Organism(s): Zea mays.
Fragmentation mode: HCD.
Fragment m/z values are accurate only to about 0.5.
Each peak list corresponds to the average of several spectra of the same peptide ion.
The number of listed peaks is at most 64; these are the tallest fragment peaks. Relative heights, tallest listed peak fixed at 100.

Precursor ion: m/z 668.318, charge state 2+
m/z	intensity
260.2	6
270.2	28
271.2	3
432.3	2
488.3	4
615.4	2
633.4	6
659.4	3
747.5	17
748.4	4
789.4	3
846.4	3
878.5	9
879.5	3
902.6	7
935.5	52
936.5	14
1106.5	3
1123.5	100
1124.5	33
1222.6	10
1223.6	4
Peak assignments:
* 260.2 = y2
* 270.2 = b3
* 615.4 = y5-H2O
* 633.4 = y5
* 659.4 = parent-H2O^2+
* 747.5 = y6
* 748.4 = y6 isotope
* 878.5 = y7
* 879.5 = y7 isotope
* 935.5 = y8
* 936.5 = y8 isotope
* 1106.5 = y10-NH3
* 1123.5 = y10
* 1124.5 = y10 isotope
* 1222.6 = y11
* 1223.6 = y11 isotope
ID: IVGMGMNEDELK
Assignment confidence: 99%
Modifications: none
Monoisotopic mass: 1334.6210 Da
Matched intensity: 93%
Bond coverage: 8 of 11